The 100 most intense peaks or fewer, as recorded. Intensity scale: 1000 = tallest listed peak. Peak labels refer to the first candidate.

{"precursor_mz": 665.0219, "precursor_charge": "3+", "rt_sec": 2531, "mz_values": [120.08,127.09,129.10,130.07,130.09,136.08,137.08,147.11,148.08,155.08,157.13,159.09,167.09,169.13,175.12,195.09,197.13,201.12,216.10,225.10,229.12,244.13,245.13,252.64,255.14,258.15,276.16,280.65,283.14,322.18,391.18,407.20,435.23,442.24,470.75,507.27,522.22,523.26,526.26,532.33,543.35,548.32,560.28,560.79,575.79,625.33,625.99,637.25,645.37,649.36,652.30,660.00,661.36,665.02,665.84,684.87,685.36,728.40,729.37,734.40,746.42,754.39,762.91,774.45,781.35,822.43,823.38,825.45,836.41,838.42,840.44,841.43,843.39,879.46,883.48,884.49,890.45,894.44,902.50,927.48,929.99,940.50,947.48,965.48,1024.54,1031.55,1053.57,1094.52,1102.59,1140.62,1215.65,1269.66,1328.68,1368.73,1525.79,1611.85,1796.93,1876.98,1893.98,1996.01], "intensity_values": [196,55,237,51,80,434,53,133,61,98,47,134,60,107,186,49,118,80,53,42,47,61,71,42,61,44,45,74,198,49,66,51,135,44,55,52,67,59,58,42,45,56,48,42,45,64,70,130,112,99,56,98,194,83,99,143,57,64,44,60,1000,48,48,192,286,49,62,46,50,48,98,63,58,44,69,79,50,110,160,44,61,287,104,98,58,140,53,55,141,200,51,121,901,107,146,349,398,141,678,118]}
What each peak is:
y1 +R: 175.12
y3 +PY: 435.23
y4 +L: 548.32
y5 +T: 649.36
y6 +P: 746.42
y7 +H: 883.48
y7++: 442.24
y8 +G: 940.50
y8++: 470.75
y10 +SI: 1140.62
y11 +E: 1269.66
y12 +V: 1368.73
y12++: 684.87
y13++ +V: 734.40
y14++ +G: 762.91
y15 +S: 1611.85
y17 +GQ: 1796.93
y18 +P: 1893.98
y18++: 947.48
b2 +VP: 197.13
b6: 526.26
b7 +V: 625.33
b11: 1053.57
y6-H2O: 728.40
y14-NH3++: 754.39
y17-NH3++: 890.45
y18-NH3: 1876.98
b9-NH3: 836.41
a2: 169.13
prec+++: 665.02
int(PG-CO): 127.09
int(PG): 155.08
int(SI): 201.12
int(QS): 216.10
int(VE): 229.12
int(SGV): 244.13
int(PGQ): 283.14
immonium Y: 136.08
immonium Y isotope: 137.08
Ranked matches:
1) VPGQSGVVESIGHPTLPYR, 0.99
PTMs: none
Theoretical neutral mass: 1992.0429 Da
Precursor error: +0.5 ppm
Bonds covered: 15 of 18
Residues whose order the peaks leave open: G3-Q4, S10-I11, P17-Y18

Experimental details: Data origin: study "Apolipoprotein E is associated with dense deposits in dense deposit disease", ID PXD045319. Organism: Homo sapiens. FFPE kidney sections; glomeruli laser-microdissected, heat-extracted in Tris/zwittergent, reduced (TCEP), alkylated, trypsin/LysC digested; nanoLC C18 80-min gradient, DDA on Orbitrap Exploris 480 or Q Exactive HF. Sample details: material: laser-microdissected glomeruli (FFPE kidney biopsy). Protease: trypsin.